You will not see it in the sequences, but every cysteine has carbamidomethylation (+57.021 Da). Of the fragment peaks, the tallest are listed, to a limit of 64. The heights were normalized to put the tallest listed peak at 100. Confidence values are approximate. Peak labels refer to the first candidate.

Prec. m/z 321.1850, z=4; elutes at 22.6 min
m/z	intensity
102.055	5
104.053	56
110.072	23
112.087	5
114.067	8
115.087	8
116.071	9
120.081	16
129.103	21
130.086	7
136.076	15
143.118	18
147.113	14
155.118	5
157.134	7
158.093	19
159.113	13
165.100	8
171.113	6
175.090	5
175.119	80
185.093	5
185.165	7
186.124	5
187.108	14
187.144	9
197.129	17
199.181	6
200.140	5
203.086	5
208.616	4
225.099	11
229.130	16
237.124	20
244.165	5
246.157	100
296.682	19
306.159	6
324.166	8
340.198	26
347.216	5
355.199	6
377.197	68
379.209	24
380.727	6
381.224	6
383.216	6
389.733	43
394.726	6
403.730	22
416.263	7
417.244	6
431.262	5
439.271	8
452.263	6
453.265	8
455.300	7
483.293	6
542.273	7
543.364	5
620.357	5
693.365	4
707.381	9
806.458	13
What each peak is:
246.157,y2
175.119,y1
377.197,y3
104.053,M immonium
110.072,H immonium
403.730,b8++
158.093,y1-NH3
143.118,internal GL-CO
229.130,y2-NH3
187.108,b2
806.458,b8
159.113,a2
225.099,internal SH
324.166,b3
453.265,b9++
355.199,internal PSGL
394.726,b8-H2O++
306.159,b3-H2O
171.113,internal GL
452.263,b4
112.087,R-NH3 immonium
203.086,internal MA
185.093,internal PS
175.090,internal MA-CO
693.365,b7
Shortlist:
  VSHKPSGLVMAR - very high, 99%
PTMs: none | Formula: C55H96N18O15S | Theoretical neutral mass: 1280.7023 Da | Precursor mass error: +6.7 ppm | Intensity explained: 57% | Backbone bonds with an ion: 8 of 11 | Source protein: Dual specificity mitogen-activated protein kinase kinase 1 (Map2k1, P31938) | Residues: 85-96 | Species: Mus musculus | Residues the ladder does not order: V1-S2, P5-G7

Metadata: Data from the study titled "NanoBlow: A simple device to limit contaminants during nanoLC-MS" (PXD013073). Source organism: Mus musculus. Sample conditions: material: brain tryptic digest; dose: 100 ng peptide injected. Digestion of the proteins employed trypsin. Setup: Q Exactive, HCD.